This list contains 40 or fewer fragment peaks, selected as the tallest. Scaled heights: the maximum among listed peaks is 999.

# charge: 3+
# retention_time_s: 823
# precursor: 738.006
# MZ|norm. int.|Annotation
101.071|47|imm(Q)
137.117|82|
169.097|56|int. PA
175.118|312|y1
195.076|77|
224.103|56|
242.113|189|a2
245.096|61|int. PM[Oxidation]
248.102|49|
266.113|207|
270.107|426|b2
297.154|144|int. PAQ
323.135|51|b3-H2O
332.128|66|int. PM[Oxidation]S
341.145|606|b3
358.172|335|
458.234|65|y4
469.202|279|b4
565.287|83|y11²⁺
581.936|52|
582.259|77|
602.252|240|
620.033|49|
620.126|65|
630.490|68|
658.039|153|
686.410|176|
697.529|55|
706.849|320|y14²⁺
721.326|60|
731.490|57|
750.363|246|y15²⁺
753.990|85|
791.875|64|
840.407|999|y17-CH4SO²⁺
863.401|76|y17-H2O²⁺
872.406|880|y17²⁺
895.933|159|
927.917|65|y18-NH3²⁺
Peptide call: [Carbamidomethyl]-DPAQPM[Oxidation]SPGEATQSGARPADR (unlikely, 20%); or D[Carbamidomethyl]PAQPM[Oxidation]SPGEATQSGARPADR (unlikely, 15%); or none of these (likely, 65%)
The doubt is over which residue is modified.
Precursor neutral mass: 2210.996 Da

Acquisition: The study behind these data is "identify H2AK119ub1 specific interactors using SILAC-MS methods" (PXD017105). Sample origin: Homo sapiens. Conditions of this sample: strain: HEK293T; material: nuclear extract pull-down; extract: mononucleosome pull-down, in-gel digest; bait: H2AK119ub1 mononucleosome and unmodified H2A mononucleosome mixed. Peptides were generated by digestion with trypsin. The mass spectrometer used was Q Exactive, with HCD as the fragmentation method.